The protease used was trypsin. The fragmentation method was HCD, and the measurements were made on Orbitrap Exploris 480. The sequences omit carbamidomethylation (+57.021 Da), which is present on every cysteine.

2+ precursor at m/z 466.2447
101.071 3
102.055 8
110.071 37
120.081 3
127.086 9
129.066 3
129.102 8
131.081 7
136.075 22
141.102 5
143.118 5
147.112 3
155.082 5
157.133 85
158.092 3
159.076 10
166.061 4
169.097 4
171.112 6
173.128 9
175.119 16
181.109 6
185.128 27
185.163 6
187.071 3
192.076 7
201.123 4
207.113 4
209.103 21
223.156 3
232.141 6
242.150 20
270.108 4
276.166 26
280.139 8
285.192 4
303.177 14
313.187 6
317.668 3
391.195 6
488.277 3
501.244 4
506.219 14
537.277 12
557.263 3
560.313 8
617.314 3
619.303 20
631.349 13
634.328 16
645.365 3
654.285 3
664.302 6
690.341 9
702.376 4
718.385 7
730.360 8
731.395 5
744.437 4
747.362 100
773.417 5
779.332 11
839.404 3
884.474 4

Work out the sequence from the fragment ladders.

For precursor m/z 466.2447 and charge 2+: neutral mass 930.475 Da.

y series, C-terminal end first, starting from the mass of water plus a proton (19.018):
y1 175.119: +156.101 = R
y2 276.166: +101.047 = T
y3 391.195: +115.029 = D
y4 506.219: +115.024 = D
y5 619.303: +113.084 = L/I
y6 690.341: +71.038 = A
y7 747.362: +57.021 = G
From the last y ion to the whole peptide (MH+): 184.12 = a gap that could be A + L/I

b-ion series, N-terminus onward, starting at 1.007 (a proton):
b2 185.128: +184.121 = a gap that could be A + L/I
b3 242.150: +57.022 = G
b4 313.187: +71.037 = A

Combined: [184.121]GALDDTR. These steps give only the mass of each gap. Any L could be I.

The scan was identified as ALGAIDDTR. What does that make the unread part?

The gap of 184.121 is AL, calculated 184.121.
Total: 930.477 Da calculated, 930.475 Da from the precursor.

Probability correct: 99%
Assignments:
101.07: int. GA-CO
129.07: int. GA
143.12: int. LG-CO
157.13: a2+
158.09: y1-NH3+
171.11: int. LG
175.12: y1+
185.13: b2+
242.15: b3+
276.17: y2+
285.19: a4+
313.19: b4+
391.20: y3+
506.22: y4+
619.30: y5+
690.34: y6+
747.36: y7+
Probably co-isolated: AHASTEGLAHHLPAYAGR, charge 4, m/z 465.49; its peaks: b2+ 209.10, y2+ 232.14, b3+ 280.14, y3+ 303.18, y5+ 537.28, y6+ 634.33, b7+ 654.29, y8+ 884.47